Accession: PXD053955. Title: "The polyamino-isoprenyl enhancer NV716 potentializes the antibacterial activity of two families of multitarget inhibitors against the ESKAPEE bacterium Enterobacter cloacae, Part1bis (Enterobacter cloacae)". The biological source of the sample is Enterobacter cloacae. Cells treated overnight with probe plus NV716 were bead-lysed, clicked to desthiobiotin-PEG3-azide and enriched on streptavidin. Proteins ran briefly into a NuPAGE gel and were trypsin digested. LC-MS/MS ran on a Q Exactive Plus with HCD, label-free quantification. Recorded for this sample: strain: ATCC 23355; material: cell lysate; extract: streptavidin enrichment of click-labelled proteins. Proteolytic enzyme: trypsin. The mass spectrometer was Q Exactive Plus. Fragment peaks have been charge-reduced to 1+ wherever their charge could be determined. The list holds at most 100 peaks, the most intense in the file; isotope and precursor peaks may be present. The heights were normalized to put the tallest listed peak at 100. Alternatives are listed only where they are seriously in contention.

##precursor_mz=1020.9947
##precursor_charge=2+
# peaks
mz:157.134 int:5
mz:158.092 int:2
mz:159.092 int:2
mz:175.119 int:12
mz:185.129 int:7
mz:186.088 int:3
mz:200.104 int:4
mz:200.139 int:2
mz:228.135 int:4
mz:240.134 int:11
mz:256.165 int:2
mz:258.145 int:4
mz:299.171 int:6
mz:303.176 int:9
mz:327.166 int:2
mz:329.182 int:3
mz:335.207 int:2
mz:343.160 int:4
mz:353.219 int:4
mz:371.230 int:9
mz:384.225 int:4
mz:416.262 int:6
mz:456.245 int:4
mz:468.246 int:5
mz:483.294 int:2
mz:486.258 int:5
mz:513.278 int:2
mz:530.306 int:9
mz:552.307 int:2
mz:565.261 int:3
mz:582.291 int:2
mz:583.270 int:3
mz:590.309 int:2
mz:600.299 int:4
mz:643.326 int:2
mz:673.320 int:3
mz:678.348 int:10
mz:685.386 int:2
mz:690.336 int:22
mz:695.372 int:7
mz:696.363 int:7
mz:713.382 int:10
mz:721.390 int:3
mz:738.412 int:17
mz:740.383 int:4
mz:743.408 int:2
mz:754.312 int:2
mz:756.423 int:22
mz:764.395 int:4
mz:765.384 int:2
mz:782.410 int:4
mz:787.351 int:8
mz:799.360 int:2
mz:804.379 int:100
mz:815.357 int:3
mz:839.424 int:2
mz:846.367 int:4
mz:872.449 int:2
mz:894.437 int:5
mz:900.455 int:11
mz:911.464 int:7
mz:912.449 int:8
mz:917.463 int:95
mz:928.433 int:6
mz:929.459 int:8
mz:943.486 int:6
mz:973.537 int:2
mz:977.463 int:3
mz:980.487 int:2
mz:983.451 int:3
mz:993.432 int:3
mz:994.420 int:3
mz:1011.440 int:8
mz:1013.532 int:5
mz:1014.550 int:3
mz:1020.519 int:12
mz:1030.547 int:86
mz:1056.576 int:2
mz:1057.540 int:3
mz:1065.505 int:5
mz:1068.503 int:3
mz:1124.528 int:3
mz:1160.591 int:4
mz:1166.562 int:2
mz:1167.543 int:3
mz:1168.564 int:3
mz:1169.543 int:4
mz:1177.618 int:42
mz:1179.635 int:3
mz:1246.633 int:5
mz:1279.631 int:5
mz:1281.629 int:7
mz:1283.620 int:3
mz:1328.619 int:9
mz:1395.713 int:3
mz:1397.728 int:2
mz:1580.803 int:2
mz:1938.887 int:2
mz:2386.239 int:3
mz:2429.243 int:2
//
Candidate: EKLDNLC[Trioxidation]FIINC[Carbamidomethyl]NLQR
Confidence in the match: fairly confident
Modified residues: trioxidation on C7 and carbamidomethylation on C12
Elemental formula: C85H141N25O29S2
Calculated monoisotopic mass: 2039.9768 Da
Share of listed intensity explained: 66%
Bond coverage: 14 of 15
Fragment matches:
mz,ion
158.092,y1-NH3
175.119,y1
200.139,internal-NL-CO
228.135,internal-NL
240.134,b2-H2O
258.145,b2
303.176,y2
343.160,internal-LDN
353.219,b3-H2O
371.230,b3
416.262,y3
456.245,internal-LDNL
468.246,b4-H2O
486.258,b4
513.278,y4-NH3
530.306,y4
582.291,b5-H2O
583.270,b5-NH3
600.299,b5
685.386,a6
690.336,y5
695.372,b6-H2O
696.363,b6-NH3
713.382,b6
787.351,y6-NH3
804.379,y6
846.367,b7-H2O
917.463,y7
983.451,a8
993.432,b8-H2O
994.420,b8-NH3
1011.440,b8
1030.547,y8
1124.528,b9
1160.591,y9-NH3
1177.618,y9
1328.619,y10